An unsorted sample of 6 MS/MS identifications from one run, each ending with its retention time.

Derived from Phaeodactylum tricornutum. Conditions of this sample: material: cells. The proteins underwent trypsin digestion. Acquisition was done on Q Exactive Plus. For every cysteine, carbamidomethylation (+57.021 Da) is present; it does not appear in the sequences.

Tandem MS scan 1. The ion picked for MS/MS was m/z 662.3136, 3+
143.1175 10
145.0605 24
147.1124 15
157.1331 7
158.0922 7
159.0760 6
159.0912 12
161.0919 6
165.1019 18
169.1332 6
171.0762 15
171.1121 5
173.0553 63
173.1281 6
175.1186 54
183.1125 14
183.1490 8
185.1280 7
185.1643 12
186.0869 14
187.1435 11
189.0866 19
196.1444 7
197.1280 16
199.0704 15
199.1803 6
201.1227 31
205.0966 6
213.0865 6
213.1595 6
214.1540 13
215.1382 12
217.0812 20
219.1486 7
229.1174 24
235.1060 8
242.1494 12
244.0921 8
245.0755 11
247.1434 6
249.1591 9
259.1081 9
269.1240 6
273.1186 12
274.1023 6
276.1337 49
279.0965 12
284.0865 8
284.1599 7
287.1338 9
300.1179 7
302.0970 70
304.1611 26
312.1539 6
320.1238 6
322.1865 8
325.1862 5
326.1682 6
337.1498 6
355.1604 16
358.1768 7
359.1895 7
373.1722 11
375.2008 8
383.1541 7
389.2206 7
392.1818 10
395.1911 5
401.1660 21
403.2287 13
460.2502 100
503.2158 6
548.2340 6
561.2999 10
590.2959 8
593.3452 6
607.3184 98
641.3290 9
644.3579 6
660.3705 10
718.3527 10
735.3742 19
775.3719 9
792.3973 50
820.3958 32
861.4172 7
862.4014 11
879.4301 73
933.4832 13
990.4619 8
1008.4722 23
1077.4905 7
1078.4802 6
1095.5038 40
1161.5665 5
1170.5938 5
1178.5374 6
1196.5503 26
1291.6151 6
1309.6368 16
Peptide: GDEVFQLTSESGQFGVER (99%)
What each peak is:
m/z 145.0605: a2
m/z 158.0922: y1-NH3
m/z 161.0919: internal TS-CO
m/z 171.0762: internal TS-H2O
m/z 173.0553: b2
m/z 175.1186: y1
m/z 186.0869: internal GQ
m/z 187.1435: internal LT-CO
m/z 189.0866: internal TS
m/z 197.1280: internal LT-H2O
m/z 199.0704: internal SE-H2O
m/z 201.1227: internal EV-CO
m/z 205.0966: internal FG
m/z 214.1540: internal QL-CO
m/z 215.1382: internal LT
m/z 217.0812: internal SE
m/z 219.1486: internal VF-CO
m/z 229.1174: internal EV
m/z 242.1494: internal QL
m/z 245.0755: internal DE
m/z 247.1434: internal VF
m/z 273.1186: internal SGQ
m/z 274.1023: a3
m/z 276.1337: internal FQ
m/z 284.0865: b3-H2O
m/z 287.1338: y2-NH3
m/z 302.0970: b3
m/z 304.1611: y2
m/z 359.1895: y6-H2O²⁺
m/z 373.1722: a4
m/z 375.2008: internal VFQ
m/z 383.1541: b4-H2O
m/z 389.2206: internal FQL
m/z 401.1660: b4
m/z 403.2287: y3
m/z 460.2502: y4
m/z 548.2340: b5
m/z 590.2959: y5-NH3
m/z 607.3184: y5
m/z 718.3527: y6-NH3
m/z 735.3742: y6
m/z 775.3719: y7-NH3
m/z 792.3973: y7
m/z 861.4172: y8-H2O
m/z 862.4014: y8-NH3
m/z 879.4301: y8
m/z 990.4619: y9-H2O
m/z 1008.4722: y9
m/z 1077.4905: y10-H2O
m/z 1078.4802: y10-NH3
m/z 1095.5038: y10
m/z 1178.5374: y11-H2O
m/z 1196.5503: y11
m/z 1291.6151: y12-H2O
m/z 1309.6368: y12
RT (min): 58.5

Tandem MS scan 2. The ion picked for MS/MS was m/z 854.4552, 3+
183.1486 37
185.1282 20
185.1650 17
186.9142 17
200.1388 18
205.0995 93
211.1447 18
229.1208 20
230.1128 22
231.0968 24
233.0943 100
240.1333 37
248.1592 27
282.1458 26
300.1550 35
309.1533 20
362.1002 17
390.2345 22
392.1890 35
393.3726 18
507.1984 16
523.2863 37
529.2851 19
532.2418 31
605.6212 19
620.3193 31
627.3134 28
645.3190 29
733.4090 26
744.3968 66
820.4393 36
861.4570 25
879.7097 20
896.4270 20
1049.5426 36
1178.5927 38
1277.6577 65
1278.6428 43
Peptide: TMLDALVPAASTLVETQSLTEAATK (99%)
What each peak is:
m/z 185.1282: internal AL
m/z 205.0995: a2
m/z 230.1128: internal TQ
m/z 231.0968: internal ET
m/z 233.0943: b2
m/z 240.1333: internal PAA
m/z 248.1592: y2
m/z 300.1550: internal LDA
m/z 390.2345: y4
m/z 532.2418: b5
m/z 620.3193: y6
m/z 627.3134: b6-H2O
m/z 645.3190: b6
m/z 733.4090: y7
m/z 744.3968: b7
m/z 820.4393: y8
m/z 1049.5426: y10
m/z 1178.5927: y11
m/z 1277.6577: y12
RT (min): 83.5

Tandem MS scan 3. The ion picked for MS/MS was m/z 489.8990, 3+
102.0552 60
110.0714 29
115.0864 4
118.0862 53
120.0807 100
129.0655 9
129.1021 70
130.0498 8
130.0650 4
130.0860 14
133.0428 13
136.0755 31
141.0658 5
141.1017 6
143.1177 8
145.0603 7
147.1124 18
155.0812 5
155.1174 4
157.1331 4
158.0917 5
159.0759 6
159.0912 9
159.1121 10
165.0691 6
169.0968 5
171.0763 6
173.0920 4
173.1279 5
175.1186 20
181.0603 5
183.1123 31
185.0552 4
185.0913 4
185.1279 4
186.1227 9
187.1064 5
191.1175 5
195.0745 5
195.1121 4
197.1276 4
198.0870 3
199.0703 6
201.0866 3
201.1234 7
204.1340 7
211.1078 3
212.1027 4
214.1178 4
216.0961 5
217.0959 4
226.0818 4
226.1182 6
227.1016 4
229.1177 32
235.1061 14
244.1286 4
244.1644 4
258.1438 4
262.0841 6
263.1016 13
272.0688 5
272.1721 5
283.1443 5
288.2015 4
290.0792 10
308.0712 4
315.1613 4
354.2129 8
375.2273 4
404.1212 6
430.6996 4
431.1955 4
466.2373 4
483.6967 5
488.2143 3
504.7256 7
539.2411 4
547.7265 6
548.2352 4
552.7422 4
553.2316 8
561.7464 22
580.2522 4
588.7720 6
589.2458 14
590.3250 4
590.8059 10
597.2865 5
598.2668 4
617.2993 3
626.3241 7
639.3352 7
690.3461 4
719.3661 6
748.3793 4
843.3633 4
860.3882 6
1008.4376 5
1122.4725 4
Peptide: FDKKAECENVEV (99%)
What each peak is:
m/z 102.0552: E immonium
m/z 118.0862: y1
m/z 120.0807: F immonium
m/z 133.0428: C(cam) immonium
m/z 229.1177: y2-H2O
m/z 235.1061: a2
m/z 263.1016: b2
m/z 404.1212: internal CEN
m/z 431.1955: b7-H2O²⁺
m/z 504.7256: b8²⁺
m/z 539.2411: y9²⁺
m/z 552.7422: b9-H2O²⁺
m/z 553.2316: b9-NH3²⁺
m/z 561.7464: b9²⁺
m/z 590.3250: b5
m/z 719.3661: b6
m/z 1008.4376: b8
m/z 1122.4725: b9
RT (min): 21.3

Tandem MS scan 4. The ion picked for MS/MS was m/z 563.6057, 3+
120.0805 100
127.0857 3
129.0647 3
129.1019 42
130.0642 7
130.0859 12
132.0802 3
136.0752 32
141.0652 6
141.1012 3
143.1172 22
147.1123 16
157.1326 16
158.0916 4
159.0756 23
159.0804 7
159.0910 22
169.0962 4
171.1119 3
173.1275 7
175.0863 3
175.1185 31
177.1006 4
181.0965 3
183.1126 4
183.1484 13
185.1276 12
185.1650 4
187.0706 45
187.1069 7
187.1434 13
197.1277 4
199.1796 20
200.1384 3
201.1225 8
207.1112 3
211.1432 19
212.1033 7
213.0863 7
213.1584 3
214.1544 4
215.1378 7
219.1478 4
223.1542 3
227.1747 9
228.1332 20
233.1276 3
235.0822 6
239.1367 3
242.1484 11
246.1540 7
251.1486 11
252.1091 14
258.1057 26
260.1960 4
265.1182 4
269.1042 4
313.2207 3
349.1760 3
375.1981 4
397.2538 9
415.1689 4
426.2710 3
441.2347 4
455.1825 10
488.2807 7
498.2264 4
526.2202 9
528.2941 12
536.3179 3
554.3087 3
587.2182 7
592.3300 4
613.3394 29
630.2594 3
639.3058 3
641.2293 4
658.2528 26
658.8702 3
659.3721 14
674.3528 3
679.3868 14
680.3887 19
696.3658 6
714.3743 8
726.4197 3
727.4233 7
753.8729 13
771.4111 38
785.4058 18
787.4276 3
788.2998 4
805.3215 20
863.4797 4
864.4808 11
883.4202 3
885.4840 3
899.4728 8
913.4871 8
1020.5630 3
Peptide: NHYGDAFVAWMHIK (99%)
What each peak is:
m/z 120.0805: F immonium
m/z 129.1019: y1-H2O
m/z 130.0859: y1-NH3
m/z 136.0752: Y immonium
m/z 147.1123: y1
m/z 159.0910: W immonium
m/z 235.0822: b2-NH3
m/z 252.1091: b2
m/z 260.1960: y2
m/z 349.1760: y5-NH3²⁺
m/z 397.2538: y3
m/z 415.1689: b3
m/z 455.1825: internal WMH
m/z 526.2202: internal AWMH
m/z 528.2941: y4
m/z 587.2182: b5
m/z 630.2594: a6
m/z 641.2293: b6-NH3
m/z 658.2528: b6
m/z 714.3743: y5
m/z 785.4058: y6
m/z 788.2998: b7-NH3
m/z 805.3215: b7
Further peaks fit a co-eluting peptide: LLQPWLEAR/2 at m/z 563.32, with y1 175.1185, b2 227.1747, y2 246.1540, y3 375.1981, y4 488.2807, y6 771.4111, y7 899.4728
RT (min): 52.9

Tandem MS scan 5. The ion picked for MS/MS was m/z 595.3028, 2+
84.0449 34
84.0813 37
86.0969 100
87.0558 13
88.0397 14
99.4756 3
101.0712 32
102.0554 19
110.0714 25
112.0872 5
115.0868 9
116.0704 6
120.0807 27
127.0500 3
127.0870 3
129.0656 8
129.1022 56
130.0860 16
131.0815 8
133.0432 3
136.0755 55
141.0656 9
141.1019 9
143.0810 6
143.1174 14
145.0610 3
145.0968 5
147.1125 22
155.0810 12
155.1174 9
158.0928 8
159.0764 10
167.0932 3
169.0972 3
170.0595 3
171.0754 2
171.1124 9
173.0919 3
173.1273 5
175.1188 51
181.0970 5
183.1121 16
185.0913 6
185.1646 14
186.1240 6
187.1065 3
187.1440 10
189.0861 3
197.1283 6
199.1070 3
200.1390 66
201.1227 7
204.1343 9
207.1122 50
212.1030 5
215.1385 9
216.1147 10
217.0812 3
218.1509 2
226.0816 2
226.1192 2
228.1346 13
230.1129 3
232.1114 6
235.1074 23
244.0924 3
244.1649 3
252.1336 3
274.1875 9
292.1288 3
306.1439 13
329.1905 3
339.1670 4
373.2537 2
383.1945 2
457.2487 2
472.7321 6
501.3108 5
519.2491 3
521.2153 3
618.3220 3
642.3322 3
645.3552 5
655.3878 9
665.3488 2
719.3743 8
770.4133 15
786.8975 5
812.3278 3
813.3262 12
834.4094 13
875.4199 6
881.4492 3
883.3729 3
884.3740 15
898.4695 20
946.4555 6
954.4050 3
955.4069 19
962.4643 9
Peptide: NLQDAM(+15.99)QVVR (99%)
What each peak is:
m/z 84.0449: Q-NH3 immonium
m/z 86.0969: L/I immonium
m/z 87.0558: a1
m/z 88.0397: D immonium
m/z 101.0712: Q immonium
m/z 112.0872: R-NH3 immonium
m/z 158.0928: y1-NH3
m/z 175.1188: y1
m/z 200.1390: a2
m/z 228.1346: b2
m/z 274.1875: y2
m/z 339.1670: b3-NH3
m/z 373.2537: y3
m/z 472.7321: y8-H2O²⁺
m/z 501.3108: y4
m/z 655.3878: y6-CH4SO
m/z 719.3743: y6
m/z 770.4133: y7-CH4SO
m/z 834.4094: y7
m/z 898.4695: y8-CH4SO
m/z 962.4643: y8
RT (min): 25.2

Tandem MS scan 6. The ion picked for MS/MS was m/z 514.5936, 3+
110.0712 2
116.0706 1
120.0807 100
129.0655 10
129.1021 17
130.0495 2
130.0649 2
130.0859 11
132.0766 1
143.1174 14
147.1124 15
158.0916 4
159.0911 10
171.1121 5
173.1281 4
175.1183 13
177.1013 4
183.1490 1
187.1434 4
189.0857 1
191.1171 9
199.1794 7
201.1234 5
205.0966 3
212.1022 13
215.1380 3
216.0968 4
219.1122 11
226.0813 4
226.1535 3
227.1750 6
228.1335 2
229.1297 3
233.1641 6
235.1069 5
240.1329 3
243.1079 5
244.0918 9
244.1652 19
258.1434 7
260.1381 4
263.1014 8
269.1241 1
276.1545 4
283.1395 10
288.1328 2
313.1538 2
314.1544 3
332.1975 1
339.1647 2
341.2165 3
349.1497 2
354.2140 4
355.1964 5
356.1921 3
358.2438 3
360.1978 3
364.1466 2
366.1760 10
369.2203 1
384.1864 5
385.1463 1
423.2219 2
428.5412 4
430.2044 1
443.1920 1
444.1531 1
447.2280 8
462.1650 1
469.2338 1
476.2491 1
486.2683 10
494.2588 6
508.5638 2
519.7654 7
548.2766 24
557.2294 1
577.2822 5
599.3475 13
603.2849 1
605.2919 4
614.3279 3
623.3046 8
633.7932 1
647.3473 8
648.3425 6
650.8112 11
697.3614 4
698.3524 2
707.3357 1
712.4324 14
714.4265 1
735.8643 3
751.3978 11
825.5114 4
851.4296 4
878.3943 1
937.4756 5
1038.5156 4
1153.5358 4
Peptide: AGLFDTWKEAFEK (99%)
What each peak is:
m/z 120.0807: F immonium
m/z 129.0655: b2
m/z 129.1021: y1-H2O
m/z 130.0859: y1-NH3
m/z 147.1124: y1
m/z 159.0911: W immonium
m/z 258.1434: y2-H2O
m/z 276.1545: y2
m/z 364.1466: internal FDT
m/z 423.2219: y3
m/z 476.2491: y4-H2O
m/z 494.2588: y4
m/z 519.7654: y8²⁺
m/z 577.2822: y9²⁺
m/z 605.2919: b6
m/z 623.3046: y5
m/z 650.8112: y10²⁺
m/z 698.3524: y11-H2O²⁺
m/z 735.8643: y12²⁺
m/z 751.3978: y6
m/z 937.4756: y7
m/z 1038.5156: y8
Further peaks fit a co-eluting peptide: NEMSLIGFVTSNAR/3 at m/z 513.59, with y1 175.1183, b2 244.0918, y3 360.1978, y4 447.2280, b4 462.1650, y5 548.2766, y6 647.3473, y8 851.4296
RT (min): 65.2